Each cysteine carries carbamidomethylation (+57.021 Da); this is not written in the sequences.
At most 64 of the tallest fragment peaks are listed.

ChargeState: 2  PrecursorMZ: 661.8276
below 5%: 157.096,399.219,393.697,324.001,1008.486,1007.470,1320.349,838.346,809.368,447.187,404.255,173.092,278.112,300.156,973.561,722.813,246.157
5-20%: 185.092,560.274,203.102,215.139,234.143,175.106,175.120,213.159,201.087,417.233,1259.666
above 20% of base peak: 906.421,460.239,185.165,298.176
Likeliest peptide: TTLTPFSDPESK - 99%
Modified residues: none | Chemical formula: C58H91N13O22 | Theoretical neutral mass: 1321.6402 Da | Error: +0.4 ppm | Matched intensity: 69% | Cleavages seen: 6 of 11 | Taxon: Caenorhabditis elegans | Residues the ladder does not order: F6-D8, P9-E10, S11-K12
Peaks accounted for: y2 at 234.143; y4 at 460.239; y7 at 809.368; y8 at 906.421; y9 at 1007.470; b2 at 203.102; b4 at 417.233; b2-H2O at 185.092; b3-H2O at 298.176; b4-H2O at 399.219; a2 at 175.106; int(TL) at 215.139; int(PFSD) at 447.187

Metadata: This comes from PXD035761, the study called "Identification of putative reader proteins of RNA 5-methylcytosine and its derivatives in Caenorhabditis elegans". The sample is from Caenorhabditis elegans. Enzyme: trypsin. The experiment used Q Exactive as its mass spectrometer. The software merged each recognised isotope cluster into one peak at charge 1.